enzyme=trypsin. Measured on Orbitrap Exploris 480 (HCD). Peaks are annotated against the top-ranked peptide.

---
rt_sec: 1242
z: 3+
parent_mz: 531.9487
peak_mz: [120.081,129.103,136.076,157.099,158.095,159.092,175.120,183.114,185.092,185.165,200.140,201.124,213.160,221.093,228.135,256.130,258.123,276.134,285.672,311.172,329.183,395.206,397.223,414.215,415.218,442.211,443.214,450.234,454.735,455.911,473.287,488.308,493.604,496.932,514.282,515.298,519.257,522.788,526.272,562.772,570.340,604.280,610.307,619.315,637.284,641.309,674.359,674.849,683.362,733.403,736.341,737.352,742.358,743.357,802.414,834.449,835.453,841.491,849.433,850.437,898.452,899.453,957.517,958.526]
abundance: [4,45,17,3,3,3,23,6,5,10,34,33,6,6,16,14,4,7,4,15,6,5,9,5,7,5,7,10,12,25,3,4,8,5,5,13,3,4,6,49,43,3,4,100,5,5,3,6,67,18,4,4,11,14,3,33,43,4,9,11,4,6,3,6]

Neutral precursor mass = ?
It is 1592.824 Da, since (m/z − 1.00728) × 3 gives that value.

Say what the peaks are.
136.076 (imm(Y)), 158.095 (y1-NH3), 175.120 (y1), 201.124 (a2), 395.206 (y3), 397.223 (y6^2+), 454.735 (y7^2+), 455.911 (y11^3+), 493.604 (y12^3+), 519.257 (y8^2+), 526.272 (prec-NH3^3+), 562.772 (y9^2+), 610.307 (y10-H2O^2+), 619.315 (y10^2+), 674.359 (y11-H2O^2+), 674.849 (y11-NH3^2+), 683.362 (y11^2+)

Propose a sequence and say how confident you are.
DIKLSEDRIEGYR [secure]
Apparently also in the isolation window: NLTYPGQIR, charge 2, m/z 531.29; its peaks: 228.135 (b2), 329.183 (b3), 473.287 (y4), 570.340 (y5), 733.403 (y6), 834.449 (y7)